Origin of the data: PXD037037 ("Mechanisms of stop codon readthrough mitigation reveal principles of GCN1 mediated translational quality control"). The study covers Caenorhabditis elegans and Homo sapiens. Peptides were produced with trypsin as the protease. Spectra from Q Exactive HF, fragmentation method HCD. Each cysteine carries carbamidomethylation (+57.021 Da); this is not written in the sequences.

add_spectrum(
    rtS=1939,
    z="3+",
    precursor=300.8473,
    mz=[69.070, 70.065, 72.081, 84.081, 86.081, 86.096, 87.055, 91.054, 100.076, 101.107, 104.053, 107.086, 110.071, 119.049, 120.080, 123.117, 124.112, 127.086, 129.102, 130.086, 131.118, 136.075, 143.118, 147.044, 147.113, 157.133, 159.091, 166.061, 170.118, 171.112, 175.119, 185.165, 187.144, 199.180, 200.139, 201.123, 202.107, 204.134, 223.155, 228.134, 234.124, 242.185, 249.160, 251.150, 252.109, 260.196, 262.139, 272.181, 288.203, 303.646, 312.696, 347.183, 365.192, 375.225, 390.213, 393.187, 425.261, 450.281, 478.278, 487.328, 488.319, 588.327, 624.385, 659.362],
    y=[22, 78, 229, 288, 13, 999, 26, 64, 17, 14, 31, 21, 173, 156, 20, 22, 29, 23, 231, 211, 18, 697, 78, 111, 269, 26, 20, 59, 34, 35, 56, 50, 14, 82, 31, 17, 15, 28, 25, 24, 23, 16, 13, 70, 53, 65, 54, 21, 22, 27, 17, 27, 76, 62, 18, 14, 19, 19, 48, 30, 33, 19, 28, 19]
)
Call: YIHNLLK
Estimated confidence: 0.99
Formula: C43H69N11O10; Mass error: -3.1 ppm; Protein match: Nuclear speckle splicing regulatory protein 1 (NSRP1, Q9H0G5); Protein positions: 103-109; Precursor neutral mass: 899.520 Da; Order not fixed by the main ion series: Y1-I2
Identified fragments: 84.081 (K-NH3 immonium); 86.096 (L/I immonium); 87.055 (N immonium); 101.107 (K immonium); 110.071 (H immonium); 129.102 (y1-H2O); 130.086 (y1-NH3); 136.075 (Y immonium); 147.113 (y1); 187.144 (y3++); 200.139 (int NL-CO); 223.155 (int IH-CO); 228.134 (int NL); 242.185 (y2-H2O); 249.160 (a2); 251.150 (int IH); 252.109 (int HN); 260.196 (y2); 312.696 (y5++); 365.192 (int IHN); 478.278 (int IHNL); 487.328 (y4); 624.385 (y5)